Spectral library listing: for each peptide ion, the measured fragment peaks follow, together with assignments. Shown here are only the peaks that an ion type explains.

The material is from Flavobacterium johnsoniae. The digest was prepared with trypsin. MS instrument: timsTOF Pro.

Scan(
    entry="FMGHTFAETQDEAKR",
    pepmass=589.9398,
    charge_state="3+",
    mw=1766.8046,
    MZ=[251.12, 396.67, 415.21, 424.21, 443.20, 455.19, 503.29, 515.24, 556.24, 567.24, 583.94, 618.31, 736.83, 746.38, 792.34, 801.87, 810.88, 847.43, 893.40, 921.38, 1004.42, 1047.50],
    RelativeIntensity=[43, 42, 62, 47, 23, 41, 68, 29, 25, 54, 100, 43, 40, 57, 22, 39, 29, 40, 19, 27, 23, 18],
    assignment=["a2", "b7 2+", "y7-H2O 2+", "y7 2+", "int GHTF", "b4-H2O", "y4", "y9-H2O 2+", "b5-H2O", "b10-NH3 2+", "prec-H2O 3+", "y5", "y13-NH3 2+", "y6", "b7", "y14-H2O 2+", "y14 2+", "y7", "a8", "b8", "b9-H2O", "y9"]
)
Confidence in the match: near certain, 99%

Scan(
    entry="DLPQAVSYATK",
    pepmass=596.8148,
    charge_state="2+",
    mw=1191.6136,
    MZ=[297.15, 396.23, 473.75, 525.27, 569.29, 668.36, 739.40, 849.45, 850.44, 867.46, 947.48, 964.51],
    RelativeIntensity=[2, 2, 1, 2, 6, 7, 21, 1, 2, 9, 8, 100],
    assignment=["int PQA", "int PQAV", "y9-H2O 2+", "b5", "y5", "y6", "y7", "y8-H2O", "y8-NH3", "y8", "y9-NH3", "y9"]
)
Confidence in the match: near certain, 99%

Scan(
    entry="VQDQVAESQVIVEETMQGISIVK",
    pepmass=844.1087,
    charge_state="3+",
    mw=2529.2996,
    MZ=[246.19, 315.16, 360.14, 446.30, 559.38, 570.29, 616.40, 641.33, 744.46, 857.40, 875.50, 985.46, 1084.53, 1197.61, 1216.62, 1333.71],
    RelativeIntensity=[27, 27, 21, 26, 52, 54, 82, 29, 41, 25, 84, 32, 65, 100, 21, 54],
    assignment=["y2", "a3", "int EET", "y4", "y5", "b5", "y6", "b6", "y7", "b8", "y8", "b9", "b10", "b11", "y11-H2O", "y12"]
)
Confidence in the match: near certain, 99%

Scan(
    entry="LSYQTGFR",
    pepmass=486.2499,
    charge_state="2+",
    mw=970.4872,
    MZ=[292.13, 305.16, 346.18, 362.18, 364.19, 377.68, 379.21, 386.19, 462.24, 463.22, 480.25, 590.30, 591.29, 608.31, 753.38, 754.35, 771.38, 840.39, 858.41],
    RelativeIntensity=[5, 6, 4, 4, 4, 15, 17, 7, 6, 5, 51, 6, 27, 90, 4, 3, 90, 32, 100],
    assignment=["int YQ", "y2-NH3", "b3-H2O", "y3-NH3", "b3", "y6-NH3 2+", "y3", "y6 2+", "y4-H2O", "y4-NH3", "y4", "y5-H2O", "y5-NH3", "y5", "y6-H2O", "y6-NH3", "y6", "y7-H2O", "y7"]
)
Confidence in the match: near certain, 99%

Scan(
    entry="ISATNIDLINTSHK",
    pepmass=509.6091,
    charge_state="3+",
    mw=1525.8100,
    MZ=[260.12, 284.17, 329.18, 354.18, 374.17, 398.22, 406.73, 469.24, 568.28, 569.27, 583.32, 586.29, 628.34, 663.86, 681.37, 682.34, 698.36, 699.37, 707.38, 812.46, 909.49, 927.49, 1040.57],
    RelativeIntensity=[11, 13, 9, 9, 23, 9, 21, 17, 11, 22, 9, 63, 23, 11, 11, 9, 9, 100, 64, 33, 9, 92, 50],
    assignment=["int SAT", "y2", "int TNI", "y3-NH3", "int SATN", "y7-NH3 2+", "y7 2+", "b5-H2O", "y5-H2O", "y5-NH3", "b6-NH3", "y5", "y11 2+", "y12 2+", "y6-H2O", "y6-NH3", "y13-H2O 2+", "y6", "y13 2+", "y7", "y8-H2O", "y8", "y9"]
)
Confidence in the match: near certain, 99%